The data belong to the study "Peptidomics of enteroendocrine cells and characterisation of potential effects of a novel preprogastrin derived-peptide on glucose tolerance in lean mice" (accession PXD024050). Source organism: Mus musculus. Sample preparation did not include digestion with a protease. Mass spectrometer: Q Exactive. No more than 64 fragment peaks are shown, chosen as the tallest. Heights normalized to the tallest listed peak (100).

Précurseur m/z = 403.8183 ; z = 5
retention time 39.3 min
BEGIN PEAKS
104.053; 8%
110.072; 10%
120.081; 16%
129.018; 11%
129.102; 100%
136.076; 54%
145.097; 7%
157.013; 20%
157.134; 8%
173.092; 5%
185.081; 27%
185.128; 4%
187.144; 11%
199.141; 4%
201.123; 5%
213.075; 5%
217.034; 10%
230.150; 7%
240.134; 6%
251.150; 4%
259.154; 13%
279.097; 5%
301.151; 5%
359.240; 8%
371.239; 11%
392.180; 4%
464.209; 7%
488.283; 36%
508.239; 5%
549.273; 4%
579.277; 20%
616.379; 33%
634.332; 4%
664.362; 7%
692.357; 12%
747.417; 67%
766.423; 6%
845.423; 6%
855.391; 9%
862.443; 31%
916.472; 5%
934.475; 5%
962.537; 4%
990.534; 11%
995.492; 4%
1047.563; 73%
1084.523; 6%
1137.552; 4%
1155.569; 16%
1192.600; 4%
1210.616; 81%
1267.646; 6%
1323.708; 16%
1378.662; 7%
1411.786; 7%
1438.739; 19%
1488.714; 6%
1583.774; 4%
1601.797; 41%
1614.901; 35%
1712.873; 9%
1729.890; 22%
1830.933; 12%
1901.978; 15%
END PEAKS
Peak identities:
- 359.24: y3
- 488.28: y4
- 616.38: y5
- 747.42: y6
- 862.44: y7
- 990.53: y8
- 1047.56: y9
- 1210.62: y10
- 1323.71: y11
- 1438.74: y12
- 1601.80: y13
- 1729.89: y14
- 1830.93: y15
- 1901.98: y16
- 185.13: b2
- 692.36: b6
- 845.42: y7-NH3
- 1583.77: y13-H2O
- 1712.87: y14-NH3
- 157.13: a2
- 664.36: a6
- 145.10: AT-CO internal
- 173.09: AT internal
- 230.15: TK internal
- 279.10: YD internal
- 301.15: GKD internal
- 392.18: YDL internal
- 508.24: TKYD internal
- 104.05: immonium M
- 136.08: immonium Y
Candidate peptides:
1. IATKYDLYGKDMKERAL | 0.99
Molecular formula: C90H147N23O27S | Matched intensity: 60% | Bond coverage: 14 of 16 | Observed mass: 2014.055 Da